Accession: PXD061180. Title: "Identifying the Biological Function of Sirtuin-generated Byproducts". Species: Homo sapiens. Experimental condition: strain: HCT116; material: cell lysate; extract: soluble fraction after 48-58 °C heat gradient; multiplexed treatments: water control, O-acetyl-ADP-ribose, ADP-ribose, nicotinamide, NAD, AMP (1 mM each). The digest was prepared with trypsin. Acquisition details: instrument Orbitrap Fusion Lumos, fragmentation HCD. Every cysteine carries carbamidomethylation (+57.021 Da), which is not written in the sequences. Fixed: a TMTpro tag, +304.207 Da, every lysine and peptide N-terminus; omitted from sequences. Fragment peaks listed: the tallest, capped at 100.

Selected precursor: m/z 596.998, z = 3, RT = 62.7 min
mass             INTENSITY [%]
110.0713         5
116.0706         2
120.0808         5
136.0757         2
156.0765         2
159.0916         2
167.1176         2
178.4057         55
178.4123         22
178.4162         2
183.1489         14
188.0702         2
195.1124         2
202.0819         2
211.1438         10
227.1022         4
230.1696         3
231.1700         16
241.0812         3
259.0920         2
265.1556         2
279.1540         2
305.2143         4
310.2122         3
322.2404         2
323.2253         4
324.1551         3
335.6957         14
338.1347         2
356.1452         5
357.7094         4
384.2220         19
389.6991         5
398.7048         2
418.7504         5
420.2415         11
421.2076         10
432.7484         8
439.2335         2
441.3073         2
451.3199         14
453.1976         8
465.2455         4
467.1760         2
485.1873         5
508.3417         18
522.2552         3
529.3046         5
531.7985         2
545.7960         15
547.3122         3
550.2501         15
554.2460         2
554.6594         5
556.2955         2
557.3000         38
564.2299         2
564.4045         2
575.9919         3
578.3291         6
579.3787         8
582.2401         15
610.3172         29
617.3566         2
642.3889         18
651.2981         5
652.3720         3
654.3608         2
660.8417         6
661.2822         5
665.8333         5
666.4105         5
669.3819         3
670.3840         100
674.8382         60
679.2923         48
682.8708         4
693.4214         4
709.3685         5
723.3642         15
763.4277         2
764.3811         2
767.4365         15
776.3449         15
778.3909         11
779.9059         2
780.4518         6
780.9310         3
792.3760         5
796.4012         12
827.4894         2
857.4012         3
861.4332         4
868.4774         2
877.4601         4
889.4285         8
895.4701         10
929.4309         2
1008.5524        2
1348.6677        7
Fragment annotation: 231.17 = y2, 441.31 = y4, 420.24 = b1, 557.30 = b2, 279.15 = b2²⁺, 670.38 = b3, 335.70 = b3²⁺, 767.44 = b4, 384.22 = b4²⁺, 432.75 = b5²⁺, 545.80 = b7²⁺, 610.32 = b8²⁺, 1348.67 = b9, 674.84 = b9²⁺, 723.36 = b10²⁺, 779.91 = b11²⁺, 652.37 = b3-H2O, 665.83 = b9-H2O²⁺, 529.30 = a2, 642.39 = a3, 167.12 = internal PP-CO, 183.15 = internal LP-CO, 195.11 = internal PP, 211.14 = internal LP, 227.10 = internal PE, 241.08 = internal EE-H2O, 259.09 = internal EE, 310.21 = internal PLV, 324.16 = internal PPE, 338.13 = internal PEE-H2O, 356.15 = internal PEE, 421.21 = internal PPPE, 453.20 = internal PPEE, 485.19 = internal PEEE, 550.25 = internal PPPEE, 582.24 = internal PPEEE, 679.29 = internal PPPEEE, 110.07 = imm H, 305.21 = intact tag
Match: DHLPPPEEEPLVL
Posterior probability: 99%
Not ruled out: n/a
PTMs: only the fixed ones
Elemental formula: C76[13C]7H130N16[15N]2O25
Theoretical neutral mass: 1787.9630 Da
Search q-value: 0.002
Protein's organism: Homo sapiens
Termini: one end was not made by the enzyme
Order not fixed by the main ion series: P6-E7, V12-L13